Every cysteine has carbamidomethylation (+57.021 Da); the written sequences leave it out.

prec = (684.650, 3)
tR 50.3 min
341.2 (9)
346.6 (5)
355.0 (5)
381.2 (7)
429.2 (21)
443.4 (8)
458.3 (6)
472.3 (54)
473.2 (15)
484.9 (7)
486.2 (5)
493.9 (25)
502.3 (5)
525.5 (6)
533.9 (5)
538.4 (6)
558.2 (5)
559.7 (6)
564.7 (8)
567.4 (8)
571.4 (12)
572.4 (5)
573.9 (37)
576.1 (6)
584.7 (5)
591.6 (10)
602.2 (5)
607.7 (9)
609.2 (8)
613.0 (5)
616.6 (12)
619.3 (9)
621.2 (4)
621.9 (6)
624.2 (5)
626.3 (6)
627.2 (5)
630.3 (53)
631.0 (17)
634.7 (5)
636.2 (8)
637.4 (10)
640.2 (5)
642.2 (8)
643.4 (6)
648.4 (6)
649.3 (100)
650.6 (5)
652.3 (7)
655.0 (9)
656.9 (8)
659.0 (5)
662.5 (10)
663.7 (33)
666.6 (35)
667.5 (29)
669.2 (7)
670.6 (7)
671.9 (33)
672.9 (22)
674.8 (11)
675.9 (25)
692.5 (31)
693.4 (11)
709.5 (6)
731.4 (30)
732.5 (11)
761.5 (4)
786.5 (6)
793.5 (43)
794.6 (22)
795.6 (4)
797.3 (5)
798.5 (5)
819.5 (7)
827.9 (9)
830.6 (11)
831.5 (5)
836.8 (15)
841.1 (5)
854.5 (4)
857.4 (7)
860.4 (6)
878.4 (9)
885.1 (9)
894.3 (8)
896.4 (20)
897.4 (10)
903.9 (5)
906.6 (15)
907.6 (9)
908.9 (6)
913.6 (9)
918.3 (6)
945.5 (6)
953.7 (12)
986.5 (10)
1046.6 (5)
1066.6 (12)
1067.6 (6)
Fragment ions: 381.2 y3 | 692.5 y6 | 793.5 y7 | 906.6 y8 | 1066.6 y9 | 857.4 b7 | 429.2 b7^2 | 986.5 b8 | 493.9 b8^2 | 573.9 b9^2 | 630.3 b10^2 | 671.9 b11-H2O^2 | 836.8 y14^2 or b14^2 | 953.7 b16^2 or y16-H2O^2 | 693.4 y6 iso1 | 794.6 y7 iso1 | 907.6 y8 iso1 | 1067.6 y9 iso1
Best hit: KHNN[Deamidated]CMAECLTPTIYAK
Assignment confidence: 0.60
Next best: KHN[Deamidated]NCMAECLTPTIYAK [0.30]
Taxon: Mus musculus

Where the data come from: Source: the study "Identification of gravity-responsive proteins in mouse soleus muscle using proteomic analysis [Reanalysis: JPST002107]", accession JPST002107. The sample was prepared from Mus musculus. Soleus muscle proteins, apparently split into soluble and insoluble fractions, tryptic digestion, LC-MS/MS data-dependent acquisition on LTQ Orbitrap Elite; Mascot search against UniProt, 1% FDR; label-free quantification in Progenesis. Experimental condition: strain: C57BL/6J; material: soleus muscle; treatment: hypergravity. The proteins underwent trypsin digestion. Mass spectrometer: LTQ Orbitrap Elite. Low-resolution MS/MS; allow 0.5 m/z on fragment masses.